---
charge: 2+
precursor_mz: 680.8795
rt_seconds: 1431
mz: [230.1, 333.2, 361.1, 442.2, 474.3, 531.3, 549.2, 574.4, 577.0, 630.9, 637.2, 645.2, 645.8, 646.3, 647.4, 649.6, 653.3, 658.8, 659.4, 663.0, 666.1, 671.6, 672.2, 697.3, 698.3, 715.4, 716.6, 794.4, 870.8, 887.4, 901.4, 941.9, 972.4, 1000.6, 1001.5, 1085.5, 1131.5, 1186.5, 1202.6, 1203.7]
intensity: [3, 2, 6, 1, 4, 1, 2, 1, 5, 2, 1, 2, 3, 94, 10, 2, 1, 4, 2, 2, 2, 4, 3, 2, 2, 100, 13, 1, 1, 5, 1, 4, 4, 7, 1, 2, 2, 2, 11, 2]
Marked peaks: 715.4 -> y7 | 887.4 -> y9 +GD | 1000.6 -> y10 +I | 361.1 -> b1 +[+229.1629]-M | 474.3 -> b2 +I | 531.3 -> b3 +G | 646.3 -> b4 +D | 972.4 -> b8 | 1085.5 -> b9 +L | 1186.5 -> b10 +T | 333.2 -> a1 | 647.4 -> b4 M+1 | 1001.5 -> y10 M+1
Proposed sequence: [+229.1629]-MIGDPTGALTR (0.99)
Modifications: a TMT 6/10/11-plex tag on the N-terminus; Theoretical neutral mass: 1359.7383 Da; Error: +4.5 ppm; Intensity explained: 75%; Bonds covered: 7 of 10; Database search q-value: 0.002; Protein match: Alkyl hydroperoxide reductase C (ahpC, P0AE10); Position in protein: 96-106; Organism: Escherichia coli; Observed mass: 1359.744 Da; Residues whose order the peaks leave open: P5-A8

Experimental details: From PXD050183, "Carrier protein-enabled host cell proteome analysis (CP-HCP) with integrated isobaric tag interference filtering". Organism: Escherichia coli. Conditions of this sample: strain: DH5-alpha; material: cell lysate digest; medium: LB broth. The sample was digested using trypsin. Spectra from Orbitrap Fusion, fragmentation method CID. Fragment tolerance: 0.5 m/z.